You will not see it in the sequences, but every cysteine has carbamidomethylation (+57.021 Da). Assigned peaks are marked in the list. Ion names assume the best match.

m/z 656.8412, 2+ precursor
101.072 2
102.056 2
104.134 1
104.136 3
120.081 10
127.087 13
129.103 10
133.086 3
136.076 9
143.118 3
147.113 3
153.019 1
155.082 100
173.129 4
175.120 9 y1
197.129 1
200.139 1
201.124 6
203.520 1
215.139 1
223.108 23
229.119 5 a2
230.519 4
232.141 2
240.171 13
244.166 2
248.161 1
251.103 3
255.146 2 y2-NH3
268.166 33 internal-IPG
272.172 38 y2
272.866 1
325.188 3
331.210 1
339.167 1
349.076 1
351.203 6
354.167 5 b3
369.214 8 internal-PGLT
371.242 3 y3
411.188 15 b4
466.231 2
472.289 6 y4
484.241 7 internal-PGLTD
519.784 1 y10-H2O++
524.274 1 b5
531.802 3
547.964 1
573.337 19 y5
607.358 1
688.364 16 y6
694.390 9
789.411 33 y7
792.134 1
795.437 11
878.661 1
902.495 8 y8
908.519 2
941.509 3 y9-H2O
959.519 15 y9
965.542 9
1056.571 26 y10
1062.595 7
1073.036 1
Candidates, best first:
  [Formyl]-DIPGLTDTTVPR 90%
Formula: C56H93N15O21 | Monoisotopic mass: 1311.6670 Da | Error: +0.6 ppm | Explained intensity: 47% | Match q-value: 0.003 | Protein: Small ribosomal subunit protein eS6 (Rps6, P62754) | Residues: 120-131 | Protein's organism: Mus musculus | Order not fixed by the main ion series: D1-I2

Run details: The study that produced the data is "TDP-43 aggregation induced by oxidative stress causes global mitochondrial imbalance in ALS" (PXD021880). The material is from Mus musculus. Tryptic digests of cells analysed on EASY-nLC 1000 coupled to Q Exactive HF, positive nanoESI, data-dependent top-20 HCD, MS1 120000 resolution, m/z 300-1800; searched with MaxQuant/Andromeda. The peptides result from digestion with trypsin. Spectra from Q Exactive HF. Charge deconvolution was applied to those fragments whose charge was readable.